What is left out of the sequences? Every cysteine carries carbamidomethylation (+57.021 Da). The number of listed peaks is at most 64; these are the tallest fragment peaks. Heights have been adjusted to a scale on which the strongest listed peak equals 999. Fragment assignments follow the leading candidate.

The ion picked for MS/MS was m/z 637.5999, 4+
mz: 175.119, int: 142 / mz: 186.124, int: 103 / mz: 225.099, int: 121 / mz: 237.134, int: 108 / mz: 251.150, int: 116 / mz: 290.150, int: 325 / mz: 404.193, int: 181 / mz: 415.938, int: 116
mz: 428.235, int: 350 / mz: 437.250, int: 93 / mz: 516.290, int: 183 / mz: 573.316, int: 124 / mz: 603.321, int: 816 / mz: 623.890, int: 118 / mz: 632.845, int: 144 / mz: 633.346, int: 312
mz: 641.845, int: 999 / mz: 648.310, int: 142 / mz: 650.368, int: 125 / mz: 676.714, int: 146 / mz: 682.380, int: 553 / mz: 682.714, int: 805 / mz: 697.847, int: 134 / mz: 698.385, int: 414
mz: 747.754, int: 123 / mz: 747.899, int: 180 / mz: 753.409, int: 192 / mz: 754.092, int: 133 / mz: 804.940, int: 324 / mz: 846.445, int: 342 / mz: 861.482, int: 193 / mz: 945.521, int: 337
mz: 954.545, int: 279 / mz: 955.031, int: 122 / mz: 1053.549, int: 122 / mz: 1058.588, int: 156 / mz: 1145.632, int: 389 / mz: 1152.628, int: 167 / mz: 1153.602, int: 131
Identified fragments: {"641.845": "y11 2+", "603.321": "y5", "682.714": "y18 3+ isotope", "682.380": "y18 3+", "698.385": "y12 2+", "1145.632": "y10", "428.235": "y11 3+", "846.445": "y7", "945.521": "y8", "290.150": "b2", "804.940": "y14 2+", "633.346": "b11 2+", "954.545": "y17 2+", "861.482": "y15 2+", "753.409": "y20 3+", "516.290": "y4", "404.193": "b3", "1152.628": "b10", "1058.588": "y9", "632.845": "y11-H2O 2+", "175.119": "y1", "573.316": "y10 2+", "1053.549": "b9", "225.099": "internal HS", "251.150": "internal LH", "237.134": "internal VH", "437.250": "internal HSVL"}
Best match: VW(kyn)NVHSVLNVLHSLVDKSNINR
How sure: fairly high
Mods: oxidation to kynurenine on W2
Chemical formula: C112H183N35O33
Intensity explained: 84%
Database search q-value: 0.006
From protein: Eukaryotic translation initiation factor 3 subunit L (Eif3l, Q8QZY1)
Location: 221-242
Taxon: Mus musculus
Neutral mass: 2546.370 Da
Order not shown by the fragments: V1-W2, S6-V7, D16-K17, N19-N21

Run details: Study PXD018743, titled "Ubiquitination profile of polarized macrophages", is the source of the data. The sample comes from Mus musculus. Experimental condition: material: macrophages; treatment: lipopolysaccharide; extract: K-ε-GG ubiquitin remnant peptide enrichment. Proteins were digested with trypsin. Spectra were acquired by HCD fragmentation; the instrument was Q Exactive.